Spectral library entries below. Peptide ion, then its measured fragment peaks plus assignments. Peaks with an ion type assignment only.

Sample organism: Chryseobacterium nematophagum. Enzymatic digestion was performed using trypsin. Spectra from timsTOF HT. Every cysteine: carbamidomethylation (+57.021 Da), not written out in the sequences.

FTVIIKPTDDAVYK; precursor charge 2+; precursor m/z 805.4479
310.18 (5) <y2>,
330.18 (3) <b3-H2O>,
348.19 (5) <b3>,
433.28 (4) <a4>,
461.28 (14) <b4>,
480.29 (2) <y4>,
518.77 (4) <y9 2+>,
574.36 (6) <b5>,
595.31 (3) <y5>,
631.85 (1) <y11 2+>,
632.35 (1) <y11 2+ 13C>,
681.39 (5) <y12 2+>,
731.91 (4) <y13 2+>,
811.39 (1) <y7>,
890.42 (1) <y8-H2O>,
908.44 (33) <y8>,
1036.53 (7) <y9>,
1149.61 (8) <y10>,
1201.66 (2) <b11>,
1262.69 (1) <y11>,
1300.72 (2) <b12>,
1463.77 (1) <b13>,
1609.89 (100) <prec>
Probability: 99%

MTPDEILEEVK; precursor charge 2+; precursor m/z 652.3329
340.15 (3) <internal DEI-H2O>,
342.13 (8) <internal PDE>,
358.16 (2) <internal DEI>,
455.21 (5) <internal PDEI>,
504.27 (5) <y4>,
617.35 (8) <y5>,
643.32 (2) <prec-H2O 2+>,
697.34 (4) <internal PDEILE>,
730.44 (5) <y6>,
782.38 (2) <b7-H2O>,
859.48 (13) <y7>,
957.48 (3) <y8-NH3>,
974.51 (12) <y8>,
1053.55 (3) <y9-H2O>,
1071.56 (100) <y9>
Probability: 99%